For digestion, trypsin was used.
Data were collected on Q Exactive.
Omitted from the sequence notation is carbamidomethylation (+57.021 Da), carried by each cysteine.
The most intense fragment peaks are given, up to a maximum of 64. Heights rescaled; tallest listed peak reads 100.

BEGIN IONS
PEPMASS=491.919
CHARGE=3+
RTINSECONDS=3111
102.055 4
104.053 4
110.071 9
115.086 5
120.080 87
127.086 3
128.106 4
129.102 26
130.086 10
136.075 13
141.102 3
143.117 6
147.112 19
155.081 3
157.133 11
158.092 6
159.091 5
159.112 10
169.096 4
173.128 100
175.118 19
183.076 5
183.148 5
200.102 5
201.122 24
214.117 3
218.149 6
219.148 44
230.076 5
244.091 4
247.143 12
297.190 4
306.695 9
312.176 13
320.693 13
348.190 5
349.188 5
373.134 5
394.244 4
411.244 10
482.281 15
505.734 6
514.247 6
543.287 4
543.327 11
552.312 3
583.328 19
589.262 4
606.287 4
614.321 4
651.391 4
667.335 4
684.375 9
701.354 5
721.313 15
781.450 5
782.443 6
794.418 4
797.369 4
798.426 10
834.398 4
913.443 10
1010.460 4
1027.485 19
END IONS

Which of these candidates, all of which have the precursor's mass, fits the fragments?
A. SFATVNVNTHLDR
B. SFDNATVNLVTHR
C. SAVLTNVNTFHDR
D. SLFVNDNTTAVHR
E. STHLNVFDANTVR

D: SLFVNDNTTAVHR. Matched fragment ions of the b and y series: 1 for A, 2 for B, 1 for C, 11 for D and 1 for E.

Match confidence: confident
Identified fragments: imm. H (110.071), imm. F (120.080), y1-NH3 (158.092), a2 (173.128), y1 (175.118), b2 (201.122), VN internal (214.117), FV-CO internal (219.148), ND internal (230.076), FV internal (247.143), y2 (312.176), b3 (348.190), y3 (411.244), y4 (482.281), y9-NH3++ (505.734), y9++ (514.247), b5-H2O (543.287), y5 (583.328), y6 (684.375), y8 (913.443), y9-NH3 (1010.460), y9 (1027.485)